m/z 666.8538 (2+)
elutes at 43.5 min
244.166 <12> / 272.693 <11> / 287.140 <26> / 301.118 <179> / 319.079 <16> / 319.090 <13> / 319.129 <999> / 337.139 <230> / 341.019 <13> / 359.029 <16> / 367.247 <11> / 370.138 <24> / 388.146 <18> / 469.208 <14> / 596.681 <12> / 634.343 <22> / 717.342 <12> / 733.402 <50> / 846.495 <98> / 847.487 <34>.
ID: ADNSVIVATDSIK - 0.90
Mods: none
Calculated monoisotopic mass: 1331.6933 Da
Cleavages seen: 5 of 12
Protein: Uricase (AO090011000588, Q2U050)
Position in protein: 50-62
Order not fixed by the main ion series: A1-N3, A8-K13
Annotation: 301.118: b(3) | 370.138: b(4)-H2O | 388.146: b(4) | 469.208: b(5)-H2O | 634.343: y(6) | 733.402: y(7) | 846.495: y(8)

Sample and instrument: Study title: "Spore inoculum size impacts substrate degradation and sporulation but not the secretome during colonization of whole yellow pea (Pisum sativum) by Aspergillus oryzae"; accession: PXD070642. Organisms in this study: Lathyrus oleraceus and Aspergillus oryzae RIB40. Recorded for this sample: material: aqueous extract of colonized pea; time: 7 days; medium: whole yellow pea (solid-state fermentation). The digesting enzyme was trypsin. Instrument: Orbitrap Exploris 480.